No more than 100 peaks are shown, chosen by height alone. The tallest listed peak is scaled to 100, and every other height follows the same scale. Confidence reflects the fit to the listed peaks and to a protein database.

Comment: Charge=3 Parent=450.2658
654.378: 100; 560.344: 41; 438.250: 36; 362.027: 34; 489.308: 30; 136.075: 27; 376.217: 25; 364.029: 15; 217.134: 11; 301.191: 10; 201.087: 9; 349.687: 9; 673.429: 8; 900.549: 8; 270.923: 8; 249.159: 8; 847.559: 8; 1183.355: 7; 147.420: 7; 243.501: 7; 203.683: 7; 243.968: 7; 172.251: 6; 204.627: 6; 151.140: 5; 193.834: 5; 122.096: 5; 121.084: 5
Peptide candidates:
1) YLTAGGLLALTGAK - strong, 90%
Elemental formula: C62H105N15O18
Bonds covered: 5 of 13
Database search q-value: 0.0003
Protein match: Dihydropteridine reductase (LOC113505357, A0A7E5WUH9)
Protein positions: 117-130
Measured neutral mass: 1347.776 Da
Order not shown by the fragments: Y1-A4, G5-L7, T11-K14
Peak assignments: 376.217 y4, 489.308 y5, 560.344 y6, 673.429 y7, 900.549 y10, 249.159 a2, 136.075 imm(Y)

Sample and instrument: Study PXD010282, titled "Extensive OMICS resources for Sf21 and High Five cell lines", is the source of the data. The study's record names Spodoptera frugiperda and Trichoplusia ni. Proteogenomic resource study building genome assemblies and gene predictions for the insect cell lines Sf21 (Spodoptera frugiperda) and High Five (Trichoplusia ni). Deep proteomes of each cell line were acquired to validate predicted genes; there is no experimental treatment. Experimental condition: strain: High Five; material: cells; extract: tryptic peptides, high pH reversed-phase prefractionated; method: MaxQuant Andromeda peak list, HCD FTMS. Digest: trypsin. Where isotope peaks gave a fragment's charge, it was converted to its singly charged m/z.